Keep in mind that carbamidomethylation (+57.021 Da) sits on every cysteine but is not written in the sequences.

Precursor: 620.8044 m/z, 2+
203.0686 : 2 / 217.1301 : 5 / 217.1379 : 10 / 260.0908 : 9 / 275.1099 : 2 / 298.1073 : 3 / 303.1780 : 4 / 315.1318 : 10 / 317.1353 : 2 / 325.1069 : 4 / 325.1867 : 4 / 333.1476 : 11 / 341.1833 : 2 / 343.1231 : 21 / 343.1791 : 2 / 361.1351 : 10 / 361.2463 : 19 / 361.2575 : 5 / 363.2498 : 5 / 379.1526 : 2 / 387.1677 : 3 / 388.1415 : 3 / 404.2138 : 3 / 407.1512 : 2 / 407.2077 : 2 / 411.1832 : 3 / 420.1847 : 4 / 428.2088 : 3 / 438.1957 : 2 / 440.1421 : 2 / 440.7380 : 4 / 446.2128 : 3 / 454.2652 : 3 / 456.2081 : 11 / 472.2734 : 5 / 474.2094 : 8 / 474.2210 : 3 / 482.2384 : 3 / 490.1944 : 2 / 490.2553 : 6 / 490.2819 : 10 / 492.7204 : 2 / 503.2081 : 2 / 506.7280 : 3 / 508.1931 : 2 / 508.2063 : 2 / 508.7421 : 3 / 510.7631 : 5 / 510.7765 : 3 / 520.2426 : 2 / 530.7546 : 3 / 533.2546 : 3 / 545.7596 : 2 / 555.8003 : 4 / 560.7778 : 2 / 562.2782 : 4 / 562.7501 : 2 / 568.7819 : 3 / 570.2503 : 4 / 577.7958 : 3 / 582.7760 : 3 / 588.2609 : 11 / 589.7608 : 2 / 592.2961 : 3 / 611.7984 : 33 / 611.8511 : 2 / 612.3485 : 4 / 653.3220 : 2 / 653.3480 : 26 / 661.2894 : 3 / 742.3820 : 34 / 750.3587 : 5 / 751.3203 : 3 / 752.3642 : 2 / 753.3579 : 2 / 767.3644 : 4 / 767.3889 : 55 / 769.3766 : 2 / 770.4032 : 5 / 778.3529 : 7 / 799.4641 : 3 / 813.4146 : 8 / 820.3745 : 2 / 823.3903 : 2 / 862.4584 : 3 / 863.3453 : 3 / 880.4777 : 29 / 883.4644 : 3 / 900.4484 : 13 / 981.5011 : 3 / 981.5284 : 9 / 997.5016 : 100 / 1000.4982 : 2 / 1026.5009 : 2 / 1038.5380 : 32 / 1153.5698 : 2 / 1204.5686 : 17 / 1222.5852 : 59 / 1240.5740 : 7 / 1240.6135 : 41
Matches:
  SDGTLNYETLK - 99%
Chemical formula: C53H85N13O21
Precursor mass error: -3.3 ppm
Intensity explained: 39%
Backbone bonds with an ion: 8 of 10
Protein's organism: Akkermansia muciniphila
Matched peaks: b2 (203.0686) | b3 (260.0908) | b4-H2O (343.1231) | b4 (361.1351) | y3 (361.2463) | y7++ (440.7380) | b5-H2O (456.2081) | y4-H2O (472.2734) | b5 (474.2210) | y4 (490.2819) | int NYET (508.2063) | y9-H2O++ (510.7765) | int LNYE (520.2426) | y10-NH3++ (568.7819) | b6-H2O (570.2503) | b6 (588.2609) | precursor-H2O++ (611.7984) | y5 (653.3480) | y6-NH3 (750.3587) | b7 (751.3203) | y6 (767.3889) | y7-H2O (862.4584) | b8-NH3 (863.3453) | y7 (880.4777) | y8 (981.5284) | y9 (1038.5380) | y10 (1153.5698)

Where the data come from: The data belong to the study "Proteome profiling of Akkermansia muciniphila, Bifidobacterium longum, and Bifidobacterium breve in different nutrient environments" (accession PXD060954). The sample under study is from Akkermansia muciniphila ATCC BAA-835. Sample details: strain: ATCC BAA-835; treatment: monoculture; medium: BHI base medium; material: cell pellet; time: 24 h. The proteins underwent trypsin digestion. The measurements were made on timsTOF Pro.